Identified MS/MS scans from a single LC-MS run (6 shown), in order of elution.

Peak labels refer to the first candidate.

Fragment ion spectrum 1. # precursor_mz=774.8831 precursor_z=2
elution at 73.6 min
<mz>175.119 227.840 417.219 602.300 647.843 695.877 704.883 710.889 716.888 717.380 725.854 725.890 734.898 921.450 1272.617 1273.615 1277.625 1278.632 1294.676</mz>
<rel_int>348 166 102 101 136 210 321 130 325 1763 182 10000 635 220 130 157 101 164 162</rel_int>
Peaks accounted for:
| m/z | ion |
|---|---|
| 175.119 | y1+ |
| 417.219 | y4+ |
| 921.450 | y9+ |
| 725.890 | precursor-H3PO4++ |
Assignment: [+304.2071]-S[+79.9663]RGQGYVGGQR [good]

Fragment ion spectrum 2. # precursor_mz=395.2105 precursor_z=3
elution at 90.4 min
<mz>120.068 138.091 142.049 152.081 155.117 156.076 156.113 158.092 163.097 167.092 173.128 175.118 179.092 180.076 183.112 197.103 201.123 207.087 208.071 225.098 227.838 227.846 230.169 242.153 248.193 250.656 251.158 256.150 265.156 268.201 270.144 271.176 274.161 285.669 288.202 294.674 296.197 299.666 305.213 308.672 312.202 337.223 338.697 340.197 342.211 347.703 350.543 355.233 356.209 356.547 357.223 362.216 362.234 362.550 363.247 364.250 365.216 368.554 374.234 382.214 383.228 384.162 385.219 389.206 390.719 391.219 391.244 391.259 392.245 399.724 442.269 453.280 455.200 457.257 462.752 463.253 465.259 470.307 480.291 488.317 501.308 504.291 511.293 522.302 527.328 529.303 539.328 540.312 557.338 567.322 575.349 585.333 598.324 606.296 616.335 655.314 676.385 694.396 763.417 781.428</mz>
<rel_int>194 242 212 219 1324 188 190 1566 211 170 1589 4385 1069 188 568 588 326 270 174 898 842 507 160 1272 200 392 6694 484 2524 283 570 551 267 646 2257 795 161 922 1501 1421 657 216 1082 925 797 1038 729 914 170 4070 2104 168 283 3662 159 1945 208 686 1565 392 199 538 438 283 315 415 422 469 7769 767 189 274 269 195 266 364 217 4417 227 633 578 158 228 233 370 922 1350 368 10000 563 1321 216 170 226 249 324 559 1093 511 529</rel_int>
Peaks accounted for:
| m/z | ion |
|---|---|
| 175.118 | y1+ |
| 288.202 | y2+ |
| 455.200 | y3+ |
| 655.314 | y5+ |
| 392.245 | b1+ |
| 529.303 | b2+ |
| 265.156 | b2++ |
| 616.335 | b3+ |
| 308.672 | b3++ |
| 365.216 | b4++ |
| 158.092 | y1-NH3+ |
| 271.176 | y2-NH3+ |
| 357.223 | y3-H3PO4+ |
| 470.307 | y4-H3PO4+ |
| 557.338 | y5-H3PO4+ |
| 694.396 | y6-H3PO4+ |
| 347.703 | y6-H3PO4++ |
| 511.293 | b2-H2O+ |
| 256.150 | b2-H2O++ |
| 598.324 | b3-H2O+ |
| 299.666 | b3-H2O++ |
| 356.209 | b4-H2O++ |
| 399.724 | b5-H3PO4++ |
| 364.250 | a1+ |
| 501.308 | a2+ |
| 362.550 | precursor-H3PO4+++ |
| 389.206 | precursor-H2O+++ |
| 173.128 | int. SL-CO |
| 183.112 | int. SL-H2O |
| 197.103 | int. HS-CO |
| 201.123 | int. SL |
| 207.087 | int. HS-H2O |
| 225.098 | int. HS |
| 305.213 | intact tag |
Assignment: [+304.2071]-SHSLS[+79.9663]IR [firm]

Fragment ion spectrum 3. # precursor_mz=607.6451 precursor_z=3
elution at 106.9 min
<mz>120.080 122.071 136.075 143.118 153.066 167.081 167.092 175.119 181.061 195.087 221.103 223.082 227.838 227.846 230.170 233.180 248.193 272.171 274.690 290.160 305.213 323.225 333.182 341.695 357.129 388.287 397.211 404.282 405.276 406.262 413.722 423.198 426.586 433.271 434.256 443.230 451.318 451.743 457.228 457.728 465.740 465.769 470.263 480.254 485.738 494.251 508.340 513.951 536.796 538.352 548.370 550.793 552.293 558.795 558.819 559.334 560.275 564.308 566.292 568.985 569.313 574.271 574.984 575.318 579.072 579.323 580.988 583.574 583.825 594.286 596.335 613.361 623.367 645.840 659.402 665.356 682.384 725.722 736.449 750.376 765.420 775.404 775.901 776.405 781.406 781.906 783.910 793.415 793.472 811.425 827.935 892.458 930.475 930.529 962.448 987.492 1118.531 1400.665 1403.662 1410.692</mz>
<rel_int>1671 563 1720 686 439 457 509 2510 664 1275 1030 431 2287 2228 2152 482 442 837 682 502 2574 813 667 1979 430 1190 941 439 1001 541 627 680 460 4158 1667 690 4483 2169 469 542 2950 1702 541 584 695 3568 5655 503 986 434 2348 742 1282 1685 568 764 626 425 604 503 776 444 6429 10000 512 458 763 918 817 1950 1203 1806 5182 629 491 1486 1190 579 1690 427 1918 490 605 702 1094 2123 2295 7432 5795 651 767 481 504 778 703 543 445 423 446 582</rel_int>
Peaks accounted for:
| m/z | ion |
|---|---|
| 451.318 | y1+ |
| 508.340 | y2+ |
| 623.367 | y3+ |
| 736.449 | y4+ |
| 793.472 | y5+ |
| 930.529 | y6+ |
| 465.769 | y6++ |
| 433.271 | b1+ |
| 596.335 | b2+ |
| 564.308 | y8-H3PO4++ |
| 645.840 | y9-H3PO4++ |
| 665.356 | b3-H3PO4+ |
| 793.415 | b4-H3PO4+ |
| 930.475 | b5-H3PO4+ |
| 465.740 | b5-H3PO4++ |
| 987.492 | b6-H3PO4+ |
| 494.251 | b6-H3PO4++ |
| 550.793 | b7-H3PO4++ |
| 405.276 | a1+ |
| 574.984 | precursor-H3PO4+++ |
| 167.092 | int. HG-CO |
| 195.087 | int. HG |
| 423.198 | int. HGLD |
| 136.075 | immonium Y |
| 305.213 | intact tag |
| 575.318 | precursor-H3PO4+++ 13C |
Assignment: [+304.2071]-QYS[+79.9663]QHGLDGK[+304.2071] [firm]

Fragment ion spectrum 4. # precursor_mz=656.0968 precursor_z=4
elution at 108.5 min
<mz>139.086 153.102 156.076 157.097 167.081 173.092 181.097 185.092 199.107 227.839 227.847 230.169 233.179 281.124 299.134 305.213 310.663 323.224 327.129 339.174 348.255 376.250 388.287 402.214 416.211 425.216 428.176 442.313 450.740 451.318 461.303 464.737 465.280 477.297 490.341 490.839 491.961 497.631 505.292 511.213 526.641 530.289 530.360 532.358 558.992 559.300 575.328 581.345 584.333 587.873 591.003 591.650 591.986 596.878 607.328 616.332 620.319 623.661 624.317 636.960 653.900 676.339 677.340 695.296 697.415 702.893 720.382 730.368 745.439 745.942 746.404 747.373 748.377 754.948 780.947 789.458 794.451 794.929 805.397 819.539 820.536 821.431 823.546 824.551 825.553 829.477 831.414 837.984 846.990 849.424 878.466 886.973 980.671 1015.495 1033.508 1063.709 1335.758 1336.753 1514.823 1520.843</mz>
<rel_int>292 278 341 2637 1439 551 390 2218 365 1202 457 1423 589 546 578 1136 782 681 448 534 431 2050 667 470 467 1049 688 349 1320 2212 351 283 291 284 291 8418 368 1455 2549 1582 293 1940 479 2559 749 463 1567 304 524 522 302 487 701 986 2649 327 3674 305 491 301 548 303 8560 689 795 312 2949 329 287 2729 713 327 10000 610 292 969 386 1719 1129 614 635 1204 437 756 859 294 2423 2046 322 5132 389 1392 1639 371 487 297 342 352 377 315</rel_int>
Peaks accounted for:
| m/z | ion |
|---|---|
| 451.318 | y1+ |
| 442.313 | y2++ |
| 980.671 | y3+ |
| 490.839 | y3++ |
| 581.345 | y4++ |
| 702.893 | y6++ |
| 746.404 | y7++ |
| 794.929 | y8++ |
| 530.289 | y8+++ |
| 559.300 | y9+++ |
| 886.973 | y10++ |
| 591.650 | y10+++ |
| 376.250 | b1+ |
| 505.292 | b2+ |
| 620.319 | b3+ |
| 677.340 | b4+ |
| 748.377 | b5+ |
| 849.424 | b6+ |
| 1033.508 | b8+ |
| 1063.709 | y4-H3PO4+ |
| 532.358 | y4-H3PO4++ |
| 596.878 | y5-H3PO4++ |
| 653.900 | y6-H3PO4++ |
| 697.415 | y7-H3PO4++ |
| 745.942 | y8-H3PO4++ |
| 789.458 | y9-H3PO4++ |
| 837.984 | y10-H3PO4++ |
| 878.466 | y10-NH3++ |
| 730.368 | b5-H2O+ |
| 831.414 | b6-H2O+ |
| 1015.495 | b8-H2O+ |
| 348.255 | a1+ |
| 477.297 | a2+ |
| 720.382 | a5+ |
| 821.431 | a6+ |
| 157.097 | int. PS-CO |
| 167.081 | int. PS-H2O |
| 173.092 | int. AT |
| 181.097 | int. TP-H2O |
| 185.092 | int. PS |
| 199.107 | int. TP |
| 281.124 | int. PSN-H2O |
| 299.134 | int. PSN |
| 428.176 | int. PSNE |
| 530.360 | int. PK[+304.2071] |
| 305.213 | intact tag |
| 591.986 | y10+++ 13C |
Assignment: [+304.2071]-AEDGATPSPSNET[+79.9663]PK[+304.2071]K[+304.2071] [firm]

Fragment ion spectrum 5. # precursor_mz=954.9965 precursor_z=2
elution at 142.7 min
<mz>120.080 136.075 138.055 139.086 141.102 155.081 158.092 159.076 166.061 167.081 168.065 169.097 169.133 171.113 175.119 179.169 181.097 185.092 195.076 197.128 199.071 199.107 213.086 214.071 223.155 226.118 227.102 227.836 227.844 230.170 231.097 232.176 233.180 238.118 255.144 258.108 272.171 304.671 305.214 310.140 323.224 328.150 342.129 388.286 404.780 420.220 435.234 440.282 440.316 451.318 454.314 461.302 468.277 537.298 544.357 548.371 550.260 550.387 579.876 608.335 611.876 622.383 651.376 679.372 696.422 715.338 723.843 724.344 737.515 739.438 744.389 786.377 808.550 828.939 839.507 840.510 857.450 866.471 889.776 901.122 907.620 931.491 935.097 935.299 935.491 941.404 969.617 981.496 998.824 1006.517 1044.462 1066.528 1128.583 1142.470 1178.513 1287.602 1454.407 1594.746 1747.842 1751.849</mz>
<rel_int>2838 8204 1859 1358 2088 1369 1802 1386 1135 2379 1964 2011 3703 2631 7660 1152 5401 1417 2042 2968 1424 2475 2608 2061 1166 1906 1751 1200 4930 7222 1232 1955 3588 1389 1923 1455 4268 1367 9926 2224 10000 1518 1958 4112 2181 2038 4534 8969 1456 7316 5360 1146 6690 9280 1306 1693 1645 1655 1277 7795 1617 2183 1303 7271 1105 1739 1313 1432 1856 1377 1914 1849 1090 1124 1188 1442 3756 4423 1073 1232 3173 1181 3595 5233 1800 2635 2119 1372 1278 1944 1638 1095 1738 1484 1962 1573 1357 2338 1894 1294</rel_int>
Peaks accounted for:
| m/z | ion |
|---|---|
| 451.318 | y1+ |
| 622.383 | y3+ |
| 1066.528 | y7+ |
| 468.277 | b1+ |
| 744.389 | b3+ |
| 1287.602 | b8+ |
| 440.282 | a1+ |
| 120.080 | immonium F |
| 136.075 | immonium Y |
| 305.214 | intact tag |
Assignment: [+304.2071]-YFEVEEADGNK[+304.2071] [good]

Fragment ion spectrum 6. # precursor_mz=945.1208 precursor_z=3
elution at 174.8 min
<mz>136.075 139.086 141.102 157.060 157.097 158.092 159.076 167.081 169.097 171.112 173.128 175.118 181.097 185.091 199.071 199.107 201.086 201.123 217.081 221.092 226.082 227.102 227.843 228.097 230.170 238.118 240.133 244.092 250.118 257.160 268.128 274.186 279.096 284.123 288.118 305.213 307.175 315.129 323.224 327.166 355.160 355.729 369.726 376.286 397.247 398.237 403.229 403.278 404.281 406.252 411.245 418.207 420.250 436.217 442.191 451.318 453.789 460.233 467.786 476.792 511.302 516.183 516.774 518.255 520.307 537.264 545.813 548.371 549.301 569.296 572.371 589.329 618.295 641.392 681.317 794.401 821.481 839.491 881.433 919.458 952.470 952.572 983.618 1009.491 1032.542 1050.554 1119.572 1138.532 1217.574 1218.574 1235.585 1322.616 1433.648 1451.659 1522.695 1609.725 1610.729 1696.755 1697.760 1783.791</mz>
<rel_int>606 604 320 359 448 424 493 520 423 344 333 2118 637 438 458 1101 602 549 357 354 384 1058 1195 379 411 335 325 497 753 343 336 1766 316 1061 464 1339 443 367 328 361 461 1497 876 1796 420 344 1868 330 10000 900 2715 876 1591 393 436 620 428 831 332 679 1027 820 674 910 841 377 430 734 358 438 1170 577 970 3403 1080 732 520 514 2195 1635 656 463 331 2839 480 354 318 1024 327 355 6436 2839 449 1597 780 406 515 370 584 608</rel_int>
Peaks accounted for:
| m/z | ion |
|---|---|
| 175.118 | y1+ |
| 274.186 | y2+ |
| 403.229 | y3+ |
| 518.255 | y4+ |
| 681.317 | y5+ |
| 794.401 | y6+ |
| 881.433 | y7+ |
| 952.470 | y8+ |
| 1009.491 | y9+ |
| 1138.532 | y10+ |
| 1235.585 | y11+ |
| 618.295 | y11++ |
| 1322.616 | y12+ |
| 1451.659 | y13+ |
| 1522.695 | y14+ |
| 1609.725 | y15+ |
| 1696.755 | y16+ |
| 1783.791 | y17+ |
| 404.281 | b1+ |
| 572.371 | b3+ |
| 1050.554 | b7+ |
| 158.092 | y1-NH3+ |
| 257.160 | y2-NH3+ |
| 1217.574 | y11-H2O+ |
| 1433.648 | y13-H2O+ |
| 641.392 | b4-H3PO4+ |
| 839.491 | b6-H3PO4+ |
| 919.458 | b6-H2O+ |
| 952.572 | b7-H3PO4+ |
| 1032.542 | b7-H2O+ |
| 1119.572 | b8-H2O+ |
| 376.286 | a1+ |
| 141.102 | int. PA-CO |
| 157.097 | int. SP-CO |
| 159.076 | int. SA |
| 167.081 | int. SP-H2O |
| 169.097 | int. PA |
| 171.112 | int. PT-CO |
| 173.128 | int. LS-CO |
| 181.097 | int. PT-H2O |
| 185.091 | int. SP |
| 199.071 | int. ES-H2O |
| 199.107 | int. PT |
| 201.086 | int. AE |
| 201.123 | int. LS |
| 217.081 | int. ES |
| 227.102 | int. PE |
| 279.096 | int. YD |
| 284.123 | int. PEG |
| 288.118 | int. SAE |
| 355.160 | int. PEGA |
| 442.191 | int. PEGAS |
| 136.075 | immonium Y |
| 305.213 | intact tag |
| 1218.574 | y11-H2O+ 13C |
| 1610.729 | y15+ 13C |
| 1697.760 | y16+ 13C |
Assignment: [+304.2071]-VPAS[+79.9663]PTLSSSAESPEGASLYDEVR [firm]

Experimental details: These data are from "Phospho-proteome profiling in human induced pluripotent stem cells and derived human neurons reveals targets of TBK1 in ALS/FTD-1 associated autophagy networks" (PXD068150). Derived from Homo sapiens. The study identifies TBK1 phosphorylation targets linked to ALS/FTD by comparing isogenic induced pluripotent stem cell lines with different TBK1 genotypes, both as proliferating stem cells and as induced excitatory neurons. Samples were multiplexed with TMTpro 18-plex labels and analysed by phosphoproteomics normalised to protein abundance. Digestion of the proteins employed trypsin. Fragmentation was carried out by HCD.